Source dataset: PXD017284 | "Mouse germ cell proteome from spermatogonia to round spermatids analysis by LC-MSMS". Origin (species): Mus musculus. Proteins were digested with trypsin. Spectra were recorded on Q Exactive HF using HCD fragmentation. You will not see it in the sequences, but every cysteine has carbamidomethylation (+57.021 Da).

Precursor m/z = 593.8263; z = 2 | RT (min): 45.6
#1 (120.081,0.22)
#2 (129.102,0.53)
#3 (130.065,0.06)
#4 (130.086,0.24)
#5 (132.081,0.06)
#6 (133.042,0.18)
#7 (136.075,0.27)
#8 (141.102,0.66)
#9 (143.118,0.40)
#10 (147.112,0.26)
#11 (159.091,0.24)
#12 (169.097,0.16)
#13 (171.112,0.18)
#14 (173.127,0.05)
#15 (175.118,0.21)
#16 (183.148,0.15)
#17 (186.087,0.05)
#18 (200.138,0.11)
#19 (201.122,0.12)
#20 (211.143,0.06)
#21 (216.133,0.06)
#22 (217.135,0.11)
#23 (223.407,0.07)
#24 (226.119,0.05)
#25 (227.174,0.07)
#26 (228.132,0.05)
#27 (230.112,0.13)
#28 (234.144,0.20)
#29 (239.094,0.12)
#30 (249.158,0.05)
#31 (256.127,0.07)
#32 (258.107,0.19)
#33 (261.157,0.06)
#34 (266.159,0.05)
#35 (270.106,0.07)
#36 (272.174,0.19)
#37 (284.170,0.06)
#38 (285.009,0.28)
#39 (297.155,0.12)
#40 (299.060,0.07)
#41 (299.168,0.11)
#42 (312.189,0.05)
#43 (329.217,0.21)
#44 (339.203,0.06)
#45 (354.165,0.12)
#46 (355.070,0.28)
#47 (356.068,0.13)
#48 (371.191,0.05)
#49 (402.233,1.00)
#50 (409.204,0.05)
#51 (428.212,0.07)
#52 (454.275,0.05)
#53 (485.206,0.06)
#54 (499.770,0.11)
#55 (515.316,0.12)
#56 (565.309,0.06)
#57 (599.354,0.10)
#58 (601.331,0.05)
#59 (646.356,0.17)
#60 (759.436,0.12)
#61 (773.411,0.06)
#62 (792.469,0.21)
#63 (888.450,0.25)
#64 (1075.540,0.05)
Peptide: AVQEIMIPASK
How sure: 99%
Formula: C52H91N13O16S; Matched intensity: 38%; Cleavages seen: 8 of 10
Fragment annotation: 402.23 [y4], 129.10 [y1-H2O], 143.12 [a2], 147.11 [y1], 130.09 [y1-NH3], 234.14 [y2], 171.11 [b2], 646.36 [y6], 515.32 [y5], 759.44 [y7], 499.77 [y9-H2O++], 299.17 [b3], 256.13 [int PAS], 428.21 [b4], 216.13 [y2-H2O], 371.19 [int QEI], 249.16 [y5-H2O++]